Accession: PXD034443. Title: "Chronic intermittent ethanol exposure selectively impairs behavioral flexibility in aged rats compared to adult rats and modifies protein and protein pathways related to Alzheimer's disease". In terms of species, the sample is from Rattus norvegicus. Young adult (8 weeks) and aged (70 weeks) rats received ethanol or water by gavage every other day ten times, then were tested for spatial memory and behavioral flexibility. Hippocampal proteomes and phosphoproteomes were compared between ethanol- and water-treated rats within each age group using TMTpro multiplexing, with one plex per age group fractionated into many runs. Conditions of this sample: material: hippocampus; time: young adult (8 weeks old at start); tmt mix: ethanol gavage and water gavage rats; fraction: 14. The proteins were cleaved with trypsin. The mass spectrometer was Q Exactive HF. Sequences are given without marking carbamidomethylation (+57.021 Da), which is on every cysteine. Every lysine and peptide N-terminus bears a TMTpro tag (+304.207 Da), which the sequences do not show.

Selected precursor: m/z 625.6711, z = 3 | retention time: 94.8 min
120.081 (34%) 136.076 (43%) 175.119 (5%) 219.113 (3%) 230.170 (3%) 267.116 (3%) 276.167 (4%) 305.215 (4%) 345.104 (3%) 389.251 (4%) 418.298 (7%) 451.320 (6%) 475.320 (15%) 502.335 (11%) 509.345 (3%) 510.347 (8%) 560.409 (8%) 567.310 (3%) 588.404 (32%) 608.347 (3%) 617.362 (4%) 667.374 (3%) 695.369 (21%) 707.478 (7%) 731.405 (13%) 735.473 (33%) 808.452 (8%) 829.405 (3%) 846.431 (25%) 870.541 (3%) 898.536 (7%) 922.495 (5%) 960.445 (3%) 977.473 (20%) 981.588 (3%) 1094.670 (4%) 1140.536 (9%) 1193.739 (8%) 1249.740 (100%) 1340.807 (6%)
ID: IGLFYMDNDLITR
Confidence: 0.99
Modified residues: only the fixed ones | Calculated monoisotopic mass: 1873.9933 Da | Precursor error: -1.0 ppm | Intensity explained: 61% | Backbone bonds with an ion: 12 of 12 | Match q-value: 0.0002 | Source protein: 26S proteasome non-ATPase regulatory subunit 6 (Psmd6, Q6PCT9) | Protein's organism: Rattus norvegicus
Fragment assignments:
mz,ion
136.076,Y immonium
120.081,F immonium
735.473,b4
588.404,b3
846.431,y7
977.473,y8
475.320,b2
731.405,y6
502.335,y4
1140.536,y9
560.409,a3
898.536,b5
707.478,a4
418.298,b1
175.119,y1
389.251,y3
276.167,y2
617.362,y5
305.215,tag ion
829.405,y7-NH3
960.445,y8-NH3
345.104,internal DND
870.541,a5